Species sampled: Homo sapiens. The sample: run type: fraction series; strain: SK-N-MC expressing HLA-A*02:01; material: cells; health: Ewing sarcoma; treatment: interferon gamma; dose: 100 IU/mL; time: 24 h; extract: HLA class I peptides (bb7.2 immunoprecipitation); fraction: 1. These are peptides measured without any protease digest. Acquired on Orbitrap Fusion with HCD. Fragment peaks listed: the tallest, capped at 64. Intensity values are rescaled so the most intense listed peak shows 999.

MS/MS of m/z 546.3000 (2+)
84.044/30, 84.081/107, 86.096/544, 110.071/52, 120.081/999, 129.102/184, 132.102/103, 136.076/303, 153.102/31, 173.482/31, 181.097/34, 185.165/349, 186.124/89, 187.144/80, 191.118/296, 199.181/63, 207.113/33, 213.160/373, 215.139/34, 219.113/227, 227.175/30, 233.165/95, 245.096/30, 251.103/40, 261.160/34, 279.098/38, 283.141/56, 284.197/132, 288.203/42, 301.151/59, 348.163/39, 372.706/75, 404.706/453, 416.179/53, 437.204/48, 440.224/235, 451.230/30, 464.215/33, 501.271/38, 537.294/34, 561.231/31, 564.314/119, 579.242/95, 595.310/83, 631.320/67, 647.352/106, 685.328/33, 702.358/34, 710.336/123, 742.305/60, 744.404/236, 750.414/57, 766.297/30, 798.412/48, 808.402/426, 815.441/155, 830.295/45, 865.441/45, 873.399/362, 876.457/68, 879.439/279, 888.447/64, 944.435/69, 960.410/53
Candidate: VLAPM[Oxidation]FERL
ID confidence: 98%
Close rivals: none close
PTMs: oxidation on M5
Monoisotopic mass: 1090.5845 Da
Precursor mass error: +0.9 ppm
Explained intensity: 57%
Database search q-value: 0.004
Taxon: Homo sapiens
Order not shown by the fragments: V1-L2, P4-M5, F6-E7
Labelled peaks:
84.044  immonium E-H2O
86.096  immonium L/I
120.081  immonium F
132.102  y1+
185.165  a2+
213.160  b2+
245.096  int(PM[Oxidation])
284.197  b3+
288.203  y2+
372.706  y6-CH4SO++
404.706  y6++
440.224  y7++
537.294  precursor-H2O++
564.314  y4+
647.352  y5-CH4SO+
744.404  y6-CH4SO+
808.402  y6+
815.441  y7-CH4SO+
879.439  y7+
Further peaks fit a co-eluting peptide: FAYDGKDYL (2+), giving b2+ 219.113, y5+ 595.310, y6+ 710.336, y7+ 873.399, y8+ 944.435, b8+ 960.410